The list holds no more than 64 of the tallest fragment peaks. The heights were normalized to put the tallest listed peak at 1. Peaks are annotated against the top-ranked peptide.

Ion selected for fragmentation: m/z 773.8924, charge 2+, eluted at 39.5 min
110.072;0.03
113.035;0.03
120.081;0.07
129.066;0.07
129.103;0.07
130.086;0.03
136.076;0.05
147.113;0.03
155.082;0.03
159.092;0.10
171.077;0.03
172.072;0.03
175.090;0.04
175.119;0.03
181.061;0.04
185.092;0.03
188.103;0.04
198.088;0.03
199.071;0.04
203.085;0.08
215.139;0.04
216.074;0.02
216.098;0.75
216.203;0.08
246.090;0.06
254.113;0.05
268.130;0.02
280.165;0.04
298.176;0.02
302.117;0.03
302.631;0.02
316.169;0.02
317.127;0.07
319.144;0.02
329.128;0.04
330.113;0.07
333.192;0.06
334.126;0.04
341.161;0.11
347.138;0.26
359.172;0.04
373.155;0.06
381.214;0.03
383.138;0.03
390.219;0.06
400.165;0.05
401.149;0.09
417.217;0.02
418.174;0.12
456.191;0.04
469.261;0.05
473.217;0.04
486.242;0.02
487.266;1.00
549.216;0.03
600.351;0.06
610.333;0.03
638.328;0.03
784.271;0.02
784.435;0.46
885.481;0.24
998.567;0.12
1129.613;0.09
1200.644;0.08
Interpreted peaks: 147.113: y1 | 333.192: y2 | 487.266: y4 | 600.351: y5 | 784.435: y7 | 885.481: y8 | 998.567: y9 | 1129.613: y10 | 1200.644: y11 | 216.098: b2 | 347.138: b3 | 418.174: b4 | 549.216: b5 | 129.103: y1-H2O | 130.086: y1-NH3 | 316.169: y2-NH3 | 198.088: b2-H2O | 199.071: b2-NH3 | 329.128: b3-H2O | 330.113: b3-NH3 | 400.165: b4-H2O | 401.149: b4-NH3 | 188.103: a2 | 319.144: a3 | 155.082: PG internal | 175.090: MA-CO internal | 185.092: PS internal | 203.085: MA internal | 215.139: LT internal | 246.090: NM internal | 280.165: PSL-H2O internal | 298.176: PSL internal | 317.127: NMA internal | 334.126: MAM internal | 341.161: PGW internal | 417.217: AMLT internal | 638.328: PSLPGW internal | 159.092: immonium W
Ranking: {"TNMAMLTPSLPGWK": 0.99}
Monoisotopic mass: 1545.7684 Da | Explained intensity: 82% | Cleavages seen: 10 of 13 | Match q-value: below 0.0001 | Observed mass: 1545.770 Da | Order not fixed by the main ion series: T1-N2, P8-S9, P11-G12

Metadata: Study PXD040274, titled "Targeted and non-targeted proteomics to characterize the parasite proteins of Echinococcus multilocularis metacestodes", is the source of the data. Source species: Echinococcus multilocularis. Recorded for this sample: material: metacestode vesicle tissue; method: nanoLC C18, Q Exactive, data-dependent label-free. Proteins were subjected to digestion with trypsin. Fragmented by HCD.